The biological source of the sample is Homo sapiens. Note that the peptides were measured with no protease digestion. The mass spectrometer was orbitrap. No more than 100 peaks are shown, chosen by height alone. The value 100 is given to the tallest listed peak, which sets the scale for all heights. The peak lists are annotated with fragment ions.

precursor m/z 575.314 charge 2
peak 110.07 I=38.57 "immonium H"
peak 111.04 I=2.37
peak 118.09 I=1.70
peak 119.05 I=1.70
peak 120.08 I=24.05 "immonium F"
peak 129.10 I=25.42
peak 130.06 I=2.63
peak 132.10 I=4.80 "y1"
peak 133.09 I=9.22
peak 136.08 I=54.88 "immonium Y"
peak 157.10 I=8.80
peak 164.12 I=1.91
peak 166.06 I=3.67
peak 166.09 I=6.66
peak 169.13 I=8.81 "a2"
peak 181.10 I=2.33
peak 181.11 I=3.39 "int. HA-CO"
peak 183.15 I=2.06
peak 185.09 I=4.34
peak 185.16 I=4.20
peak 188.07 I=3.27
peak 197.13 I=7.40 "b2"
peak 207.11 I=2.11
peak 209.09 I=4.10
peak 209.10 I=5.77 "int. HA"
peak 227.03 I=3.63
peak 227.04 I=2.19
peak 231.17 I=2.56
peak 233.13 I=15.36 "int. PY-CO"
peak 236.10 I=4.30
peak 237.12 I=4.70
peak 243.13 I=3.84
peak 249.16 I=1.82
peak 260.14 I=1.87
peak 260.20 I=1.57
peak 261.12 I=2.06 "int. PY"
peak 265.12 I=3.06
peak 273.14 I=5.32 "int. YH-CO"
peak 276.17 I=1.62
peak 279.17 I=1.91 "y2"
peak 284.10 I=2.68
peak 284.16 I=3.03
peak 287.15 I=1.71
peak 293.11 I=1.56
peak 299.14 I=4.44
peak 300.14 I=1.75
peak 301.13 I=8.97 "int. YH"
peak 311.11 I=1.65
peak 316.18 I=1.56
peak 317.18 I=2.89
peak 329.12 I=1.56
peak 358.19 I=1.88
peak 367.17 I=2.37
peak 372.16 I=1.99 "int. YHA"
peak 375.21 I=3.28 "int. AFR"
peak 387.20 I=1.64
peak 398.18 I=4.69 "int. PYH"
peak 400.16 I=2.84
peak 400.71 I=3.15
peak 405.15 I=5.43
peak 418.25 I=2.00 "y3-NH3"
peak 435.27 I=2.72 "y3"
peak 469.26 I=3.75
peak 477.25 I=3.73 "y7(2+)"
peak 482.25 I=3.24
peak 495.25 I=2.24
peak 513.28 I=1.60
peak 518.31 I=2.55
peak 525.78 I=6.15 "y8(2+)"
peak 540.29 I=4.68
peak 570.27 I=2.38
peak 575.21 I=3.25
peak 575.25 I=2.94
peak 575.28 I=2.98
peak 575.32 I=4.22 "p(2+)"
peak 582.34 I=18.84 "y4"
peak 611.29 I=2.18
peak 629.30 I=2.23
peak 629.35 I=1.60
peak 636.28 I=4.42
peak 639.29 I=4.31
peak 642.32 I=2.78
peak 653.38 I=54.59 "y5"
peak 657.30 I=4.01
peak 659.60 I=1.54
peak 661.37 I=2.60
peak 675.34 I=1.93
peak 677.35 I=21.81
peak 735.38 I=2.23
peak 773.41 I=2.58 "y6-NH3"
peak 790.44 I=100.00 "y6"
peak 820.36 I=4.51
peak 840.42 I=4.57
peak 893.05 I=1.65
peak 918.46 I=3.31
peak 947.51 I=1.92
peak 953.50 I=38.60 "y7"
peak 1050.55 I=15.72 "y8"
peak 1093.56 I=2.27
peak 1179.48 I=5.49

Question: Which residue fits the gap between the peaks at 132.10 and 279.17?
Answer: Measured gap 147.07 versus residue mass 147.07: a match to phenylalanine (F).

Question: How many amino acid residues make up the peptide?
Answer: Peptide length = 9 residues.

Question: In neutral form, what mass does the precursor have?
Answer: The expression (m/z − 1.00728) × 2 evaluates to 1148.613 Da.

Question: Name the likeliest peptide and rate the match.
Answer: VPYHAFRFI [99%]

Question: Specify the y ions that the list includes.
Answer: y1, y2, y3, y4, y5, y6, y7 and y8.